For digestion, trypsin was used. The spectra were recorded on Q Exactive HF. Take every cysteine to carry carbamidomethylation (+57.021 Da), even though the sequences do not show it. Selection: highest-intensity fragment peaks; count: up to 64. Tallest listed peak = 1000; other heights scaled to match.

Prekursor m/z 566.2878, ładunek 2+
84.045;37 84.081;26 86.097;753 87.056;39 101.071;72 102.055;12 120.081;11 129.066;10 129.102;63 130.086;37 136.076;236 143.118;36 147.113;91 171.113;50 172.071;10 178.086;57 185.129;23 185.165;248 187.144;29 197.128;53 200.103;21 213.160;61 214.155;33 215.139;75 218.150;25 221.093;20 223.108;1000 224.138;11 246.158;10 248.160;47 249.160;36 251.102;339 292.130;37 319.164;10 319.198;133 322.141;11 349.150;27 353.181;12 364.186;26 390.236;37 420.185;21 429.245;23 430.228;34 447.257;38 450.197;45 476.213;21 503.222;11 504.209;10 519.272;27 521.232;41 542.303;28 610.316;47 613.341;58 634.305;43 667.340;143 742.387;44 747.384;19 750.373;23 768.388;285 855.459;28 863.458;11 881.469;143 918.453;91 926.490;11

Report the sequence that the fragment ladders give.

The precursor appears at m/z 566.2878 with charge 2+; its neutral mass is 1130.561 Da.

y series | from C-terminus | start H2O + H+ (19.018):
y1 147.113: +128.095 = K
y2 248.160: +101.047 = T
y3 319.198: +71.038 = A
y4 447.257: +128.059 = Q
y5 610.316: +163.059 = Y
y6 667.340: +57.024 = G
y7 768.388: +101.048 = T
y8 881.469: +113.081 = L/I
Intact peptide (MH+) less the final y ion: 250.10 = a gap that fits S + Y (order open)

b series, read from the N-terminus, beginning at a proton (1.007):
b2 251.102: +250.095 = a gap that fits S + Y (order open)
b3 364.186: +113.084 = L/I

Result: (250.095 Da)LTGYQATK, incomplete where a mass is shown. Each L may be isoleucine.

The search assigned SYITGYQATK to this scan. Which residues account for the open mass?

- SY: calculated 250.095, observed 250.095
Its calculated mass is 1130.561 Da, and the precursor gives 1130.561.

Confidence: almost certain, 99%
Annotation: y(1) at 147.113, y(2) at 248.160, y(3) at 319.198, y(4) at 447.257, y(5) at 610.316, y(6) at 667.340, y(7) at 768.388, y(8) at 881.469, b(2) at 251.102, b(3) at 364.186, y(1)-H2O at 129.102, y(1)-NH3 at 130.086, y(4)-H2O at 429.245, y(4)-NH3 at 430.228, y(7)-H2O at 750.373, y(8)-H2O at 863.458, a(2) at 223.108, internal IT-CO at 187.144, internal IT-H2O at 197.128, internal QA at 200.103, internal IT at 215.139, internal GY at 221.093, internal YQ at 292.130, internal TGY at 322.141, internal GYQ at 349.150, internal GYQA at 420.185, internal TGYQ at 450.197, Q-NH3 immonium at 84.045, K-NH3 immonium at 84.081, L/I immonium at 86.097, Q immonium at 101.071, Y immonium at 136.076